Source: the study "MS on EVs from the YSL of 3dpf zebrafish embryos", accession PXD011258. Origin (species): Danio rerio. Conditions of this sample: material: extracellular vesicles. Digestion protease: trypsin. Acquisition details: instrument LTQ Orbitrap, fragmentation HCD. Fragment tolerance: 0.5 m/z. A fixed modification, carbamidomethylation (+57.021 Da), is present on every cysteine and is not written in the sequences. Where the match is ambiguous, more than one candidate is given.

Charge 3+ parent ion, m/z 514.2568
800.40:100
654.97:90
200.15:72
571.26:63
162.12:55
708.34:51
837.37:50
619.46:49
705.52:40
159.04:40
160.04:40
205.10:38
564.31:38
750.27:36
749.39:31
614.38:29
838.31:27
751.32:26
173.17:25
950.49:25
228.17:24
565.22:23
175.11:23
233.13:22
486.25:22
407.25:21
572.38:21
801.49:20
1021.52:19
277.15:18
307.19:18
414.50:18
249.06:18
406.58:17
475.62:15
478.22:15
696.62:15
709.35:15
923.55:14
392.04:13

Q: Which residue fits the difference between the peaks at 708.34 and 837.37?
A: Measured gap 129.03 versus residue mass 129.04: a match to glutamate (E).

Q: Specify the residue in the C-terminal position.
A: Arginine, R.

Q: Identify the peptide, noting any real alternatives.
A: MTASEALEHPWLR [firm]

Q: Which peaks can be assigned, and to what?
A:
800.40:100 [?]
654.97:90 [y11^2+]
200.15:72 [?]
571.26:63 [y4]
162.12:55 [?]
708.34:51 [y5]
837.37:50 [y6]
619.46:49 [y10^2+]
705.52:40 [y12^2+]
159.04:40 [imm. W]
160.04:40 [?]
205.10:38 [a2]
564.31:38 [?]
750.27:36 [?]
749.39:31 [?]
614.38:29 [?]
838.31:27 [y6 isotope]
751.32:26 [?]
173.17:25 [?]
950.49:25 [y7]
228.17:24 [?]
565.22:23 [?]
175.11:23 [y1]
233.13:22 [b2]
486.25:22 [?]
407.25:21 [?]
572.38:21 [y4 isotope]
801.49:20 [?]
1021.52:19 [y8]
277.15:18 [?]
307.19:18 [?]
414.50:18 [?]
249.06:18 [?]
406.58:17 [?]
475.62:15 [y7^2+]
478.22:15 [?]
696.62:15 [?]
709.35:15 [y5 isotope]
923.55:14 [?]
392.04:13 [?]

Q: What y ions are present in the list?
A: y1, y4, y5, y6, y7, y8, y10, y11 and y12.

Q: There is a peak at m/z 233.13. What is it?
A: Identity of m/z 233.13: b2 - the first 2 residues (MT), charge 1+.

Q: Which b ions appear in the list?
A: b2.